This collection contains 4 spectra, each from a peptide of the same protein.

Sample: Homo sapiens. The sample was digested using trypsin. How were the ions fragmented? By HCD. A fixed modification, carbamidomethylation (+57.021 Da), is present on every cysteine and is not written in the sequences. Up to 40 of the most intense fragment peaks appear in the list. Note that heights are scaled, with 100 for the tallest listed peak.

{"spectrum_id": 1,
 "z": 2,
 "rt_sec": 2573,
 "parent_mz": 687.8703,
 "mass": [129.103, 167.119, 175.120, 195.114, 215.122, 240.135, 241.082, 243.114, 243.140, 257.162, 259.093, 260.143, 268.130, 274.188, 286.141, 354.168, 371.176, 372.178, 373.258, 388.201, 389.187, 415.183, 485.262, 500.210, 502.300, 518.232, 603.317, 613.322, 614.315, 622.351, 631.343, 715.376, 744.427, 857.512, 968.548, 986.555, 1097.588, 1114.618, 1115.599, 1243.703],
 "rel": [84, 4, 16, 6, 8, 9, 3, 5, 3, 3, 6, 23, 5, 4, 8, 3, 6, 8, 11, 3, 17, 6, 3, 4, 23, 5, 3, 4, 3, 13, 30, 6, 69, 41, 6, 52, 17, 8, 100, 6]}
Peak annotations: y1 (175.120) | y2 (274.188) | y3 (373.258) | y4 (502.300) | y5 (631.343) | y6 (744.427) | y7 (857.512) | y8 (986.555) | y9 (1115.599) | y10 (1243.703) | y10^2+ (622.351) | b2 (260.143) | b3 (389.187) | b4 (518.232) | y2-NH3 (257.162) | y5-NH3 (614.315) | y8-H2O (968.548) | y9-H2O (1097.588) | b2-NH3 (243.114) | b3-H2O (371.176) | int. Q[Deamidated]E-H2O (241.082) | int. Q[Deamidated]E (259.093) | int. Q[Deamidated]EI-H2O (354.168) | int. Q[Deamidated]EI (372.178) | int. Q[Deamidated]EIL (485.262)
Match: MKQ[Deamidated]EILEEVVR (0.99)

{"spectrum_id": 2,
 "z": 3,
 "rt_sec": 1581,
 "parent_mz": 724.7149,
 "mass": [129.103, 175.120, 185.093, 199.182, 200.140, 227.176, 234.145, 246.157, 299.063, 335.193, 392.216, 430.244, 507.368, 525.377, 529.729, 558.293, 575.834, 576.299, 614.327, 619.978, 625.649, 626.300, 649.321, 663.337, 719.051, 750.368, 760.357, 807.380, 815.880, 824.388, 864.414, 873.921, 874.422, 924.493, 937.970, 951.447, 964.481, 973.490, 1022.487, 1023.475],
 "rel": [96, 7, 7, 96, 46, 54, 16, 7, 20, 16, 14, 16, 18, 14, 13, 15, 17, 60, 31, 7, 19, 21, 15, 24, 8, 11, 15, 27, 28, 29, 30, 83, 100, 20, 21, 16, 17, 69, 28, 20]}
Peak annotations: y2 (234.145) | y3 (335.193) | y4 (392.216) | y6 (576.299) | y7 (663.337) | y8 (750.368) | y9 (807.380) | y10 (864.414) | y11 (951.447) | y12 (1022.487) | y16^2+ (760.357) | y17^2+ (824.388) | y18^2+ (873.921) | b9^2+ (575.834) | y1-H2O (129.103) | y6-H2O (558.293) | y17-NH3^2+ (815.880) | precursor-NH3^3+ (719.051) | y18^2+ isotope (874.422)
Match: LRRVQRPEDASGGSSPSGTSK (0.90)

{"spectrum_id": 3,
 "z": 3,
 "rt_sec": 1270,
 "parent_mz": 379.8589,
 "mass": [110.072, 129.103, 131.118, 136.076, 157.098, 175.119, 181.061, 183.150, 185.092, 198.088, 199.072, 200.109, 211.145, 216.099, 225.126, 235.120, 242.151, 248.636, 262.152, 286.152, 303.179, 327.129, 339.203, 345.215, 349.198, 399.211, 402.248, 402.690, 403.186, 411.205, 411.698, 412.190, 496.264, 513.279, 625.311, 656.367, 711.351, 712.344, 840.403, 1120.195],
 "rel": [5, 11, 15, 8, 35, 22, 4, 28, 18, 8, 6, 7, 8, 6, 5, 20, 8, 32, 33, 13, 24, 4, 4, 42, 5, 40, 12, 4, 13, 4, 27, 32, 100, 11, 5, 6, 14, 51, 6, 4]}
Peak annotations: y1 (175.119) | y2 (262.152) | y3 (399.211) | y3^2+ (200.109) | y4 (496.264) | y4^2+ (248.636) | y5 (625.311) | y6 (712.344) | y7 (840.403) | b2 (185.092) | y7-H2O^2+ (411.698) | y7-NH3^2+ (412.190) | a2 (157.098) | int. PL-CO (183.150) | int. QS-H2O (198.088) | int. PL (211.145) | int. QS (216.099) | int. PH (235.120) | int. LQ (242.151) | int. PLQ (339.203) | immonium H (110.072)
Match: SPLQSQ[Deamidated]PHSR (0.95)

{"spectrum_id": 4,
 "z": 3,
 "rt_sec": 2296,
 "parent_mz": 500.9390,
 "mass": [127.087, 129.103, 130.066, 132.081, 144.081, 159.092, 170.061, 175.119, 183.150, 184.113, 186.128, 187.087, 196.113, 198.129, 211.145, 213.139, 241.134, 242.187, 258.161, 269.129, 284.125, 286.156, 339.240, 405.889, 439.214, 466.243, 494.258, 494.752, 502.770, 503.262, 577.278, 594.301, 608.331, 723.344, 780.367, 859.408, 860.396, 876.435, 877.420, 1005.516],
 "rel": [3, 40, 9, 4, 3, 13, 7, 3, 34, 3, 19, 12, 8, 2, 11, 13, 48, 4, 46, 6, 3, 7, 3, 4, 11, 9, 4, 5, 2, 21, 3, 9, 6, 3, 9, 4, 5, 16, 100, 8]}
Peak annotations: y1 (175.119) | y4 (466.243) | y5 (594.301) | y6 (723.344) | y7 (780.367) | y8 (877.420) | y8^2+ (439.214) | y9 (1005.516) | y9^2+ (503.262) | y11^2+ (608.331) | y11^3+ (405.889) | b2 (286.156) | y5-NH3 (577.278) | y8-H2O (859.408) | y8-NH3 (860.396) | y9-H2O^2+ (494.258) | y9-NH3^2+ (494.752) | a2 (258.161) | int. PI-CO (183.150) | int. PI (211.145) | int. IK (242.187) | int. PGQ[Deamidated] (284.125) | int. PIK (339.240) | immonium W (159.092)
Match: WVPIKPGQ[Deamidated]QGFSR (0.98)

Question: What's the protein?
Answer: Ena/VASP-like protein (EVL, Q9UI08).

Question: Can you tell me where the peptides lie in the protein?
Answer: WVPIKPGQQGFSR (23-35), LRRVQRPEDASGGSSPSGTSK (232-252), SPLQSQPHSR (354-363), MKQEILEEVVR (383-393).

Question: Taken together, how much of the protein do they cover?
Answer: 13% coverage, from 55 of 416 residues.